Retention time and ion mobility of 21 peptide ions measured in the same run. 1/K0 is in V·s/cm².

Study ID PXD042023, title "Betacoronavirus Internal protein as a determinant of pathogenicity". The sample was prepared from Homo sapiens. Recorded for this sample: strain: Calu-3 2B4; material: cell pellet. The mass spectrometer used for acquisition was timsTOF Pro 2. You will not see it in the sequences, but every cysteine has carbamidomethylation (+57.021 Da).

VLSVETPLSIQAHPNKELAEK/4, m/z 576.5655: 34.0 min, 1/K0 0.852
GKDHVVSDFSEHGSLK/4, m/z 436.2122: 16.2 min, 1/K0 0.746
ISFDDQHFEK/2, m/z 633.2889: 25.0 min, 1/K0 0.941
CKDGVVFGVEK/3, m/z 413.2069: 20.6 min, 1/K0 0.744
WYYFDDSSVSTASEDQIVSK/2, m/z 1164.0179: 43.1 min, 1/K0 1.260
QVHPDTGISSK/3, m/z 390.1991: 10.5 min, 1/K0 0.747
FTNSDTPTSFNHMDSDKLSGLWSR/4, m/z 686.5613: 38.9 min, 1/K0 0.939
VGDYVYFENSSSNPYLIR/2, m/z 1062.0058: 43.3 min, 1/K0 1.227
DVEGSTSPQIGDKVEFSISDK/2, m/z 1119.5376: 36.8 min, 1/K0 1.226
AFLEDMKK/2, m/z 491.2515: 19.8 min, 1/K0 0.837
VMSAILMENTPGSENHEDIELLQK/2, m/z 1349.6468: 42.0 min, 1/K0 1.417
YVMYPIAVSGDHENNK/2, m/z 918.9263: 30.7 min, 1/K0 1.200
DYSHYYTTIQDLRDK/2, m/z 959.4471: 33.0 min, 1/K0 1.197
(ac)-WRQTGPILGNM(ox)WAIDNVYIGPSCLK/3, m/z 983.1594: 56.1 min, 1/K0 1.120
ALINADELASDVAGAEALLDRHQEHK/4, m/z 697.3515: 47.4 min, 1/K0 0.932
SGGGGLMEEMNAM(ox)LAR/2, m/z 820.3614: 39.0 min, 1/K0 1.063
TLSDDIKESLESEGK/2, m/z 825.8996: 35.0 min, 1/K0 1.066
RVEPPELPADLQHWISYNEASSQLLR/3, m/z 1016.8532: 48.8 min, 1/K0 1.079
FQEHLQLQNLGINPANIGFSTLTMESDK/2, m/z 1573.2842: 50.3 min, 1/K0 1.469
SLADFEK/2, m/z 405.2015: 22.6 min, 1/K0 0.742
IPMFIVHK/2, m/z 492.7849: 30.7 min, 1/K0 0.847